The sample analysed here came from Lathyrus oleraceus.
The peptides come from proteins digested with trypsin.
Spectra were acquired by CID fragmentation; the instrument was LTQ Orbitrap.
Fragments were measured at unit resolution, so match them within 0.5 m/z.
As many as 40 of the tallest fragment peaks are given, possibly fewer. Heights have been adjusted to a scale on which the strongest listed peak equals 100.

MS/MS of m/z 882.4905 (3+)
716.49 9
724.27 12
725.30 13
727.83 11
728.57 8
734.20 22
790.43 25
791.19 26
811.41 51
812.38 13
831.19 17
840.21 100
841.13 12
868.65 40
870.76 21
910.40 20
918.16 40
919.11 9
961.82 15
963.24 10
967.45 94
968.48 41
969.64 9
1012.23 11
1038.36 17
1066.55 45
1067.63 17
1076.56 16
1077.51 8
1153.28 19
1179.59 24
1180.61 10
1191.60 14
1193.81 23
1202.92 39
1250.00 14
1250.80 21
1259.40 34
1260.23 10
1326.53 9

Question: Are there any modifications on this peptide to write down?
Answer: Negative.

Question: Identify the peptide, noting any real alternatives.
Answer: KLVTEYGTALDKFLVGVSTYEAIK
Conf.: 99%
Other contenders: none close

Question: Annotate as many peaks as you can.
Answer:
m/z 724.27: y6+
m/z 727.83: y13++
m/z 790.43: b14++
m/z 811.41: y7+
m/z 812.38: y7+ isotope
m/z 840.21: b15++
m/z 868.65: b16++
m/z 910.40: y8+
m/z 918.16: b17++
m/z 961.82: b18++
m/z 967.45: y9+
m/z 968.48: y9+ isotope
m/z 1012.23: b19++
m/z 1038.36: y19++
m/z 1066.55: y10+
m/z 1067.63: y10+ isotope
m/z 1076.56: b10+
m/z 1077.51: b10+ isotope
m/z 1153.28: y21++
m/z 1179.59: y11+
m/z 1180.61: y11+ isotope
m/z 1191.60: b11+
m/z 1193.81: b22++ or y22-H2O++
m/z 1202.92: y22++
m/z 1259.40: y23++

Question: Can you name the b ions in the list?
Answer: b10, b11, b14, b15, b16, b17, b18 and b19.

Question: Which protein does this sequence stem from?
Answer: GH18 domain-containing protein (KIW84_014095, A0A9D5BMA1, Pisum sativum), residues 219 to 242; number of other genes with the same peptide: 1.

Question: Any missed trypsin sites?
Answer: 2, namely after K1 and K12.

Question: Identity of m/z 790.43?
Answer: The ion b14++ gives the peak at m/z 790.43; it corresponds to the first 14 residues (KLVTEYGTALDKFL), charge 2+.